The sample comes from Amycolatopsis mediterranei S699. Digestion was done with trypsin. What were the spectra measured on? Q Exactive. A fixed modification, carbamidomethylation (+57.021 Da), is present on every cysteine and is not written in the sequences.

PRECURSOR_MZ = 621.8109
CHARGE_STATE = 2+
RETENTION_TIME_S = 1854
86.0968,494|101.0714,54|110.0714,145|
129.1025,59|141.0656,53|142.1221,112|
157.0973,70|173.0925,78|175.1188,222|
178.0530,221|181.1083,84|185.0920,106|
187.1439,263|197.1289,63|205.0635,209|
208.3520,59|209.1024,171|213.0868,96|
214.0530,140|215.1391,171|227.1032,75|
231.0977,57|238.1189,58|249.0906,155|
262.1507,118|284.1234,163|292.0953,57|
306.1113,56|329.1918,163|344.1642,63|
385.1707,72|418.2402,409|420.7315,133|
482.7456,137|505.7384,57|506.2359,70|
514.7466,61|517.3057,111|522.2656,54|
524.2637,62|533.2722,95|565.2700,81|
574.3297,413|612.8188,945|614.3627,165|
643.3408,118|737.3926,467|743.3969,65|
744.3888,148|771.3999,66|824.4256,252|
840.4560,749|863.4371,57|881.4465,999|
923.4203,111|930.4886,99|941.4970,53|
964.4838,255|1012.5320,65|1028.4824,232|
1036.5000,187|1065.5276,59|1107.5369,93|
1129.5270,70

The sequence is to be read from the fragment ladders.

Precursor record: m/z 621.8109 | charge 2+ | neutral mass 1241.607 Da.

From a start of water plus a proton (19.018), the y ions read from the C-terminal end:
y1 175.1188: +156.1010 = R
y2 262.1507: +87.0319 = S
y? 418.2402: +156.0895 = perhaps R, or G + V (order unknown)
y? 517.3057: +99.0655 = V
y? 574.3297: +57.0240 = G
y? 737.3926: +163.0629 = Y
y? 824.4256: +87.0330 = S
y? 881.4465: +57.0209 = G
y? 1028.4824: +147.0359 = M(+15.99)
y? 1129.5270: +101.0446 = T
Last y ion to whole peptide (MH+): 113.09 = L/I

Together the steps give LTM[Oxidation]GSYGV<156.0895>SR, with each open stretch written as its mass. Any L could be I.

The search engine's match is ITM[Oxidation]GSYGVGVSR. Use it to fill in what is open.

GV weighs 156.090, for the gap of 156.0895.
Whole peptide: calculated 1241.607 Da, measured 1241.607.

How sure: confident, 99%
What each peak is:
ion	m/z
immonium L/I	86.0968
GV-CO internal	129.1025
GV internal	157.0973
y1	175.1188
a2	187.1439
b2-H2O	197.1289
M[Oxidation]G internal	205.0635
b2	215.1391
TM[Oxidation] internal	249.0906
y2	262.1507
M[Oxidation]GS internal	292.0953
TM[Oxidation]G internal	306.1113
b3-H2O	344.1642
y4	418.2402
y10-CH4SO 2+	482.7456
y10-H2O 2+	505.7384
y10-H2O 2+ M+1	506.2359
y10 2+	514.7466
y5	517.3057
y11-CH4SO 2+	533.2722
y11 2+	565.2700
y6	574.3297
y7	737.3926
y8	824.4256
y9-H2O	863.4371
y9	881.4465
y10-CH4SO	964.4838
y10	1028.4824
y11-CH4SO	1065.5276
y11	1129.5270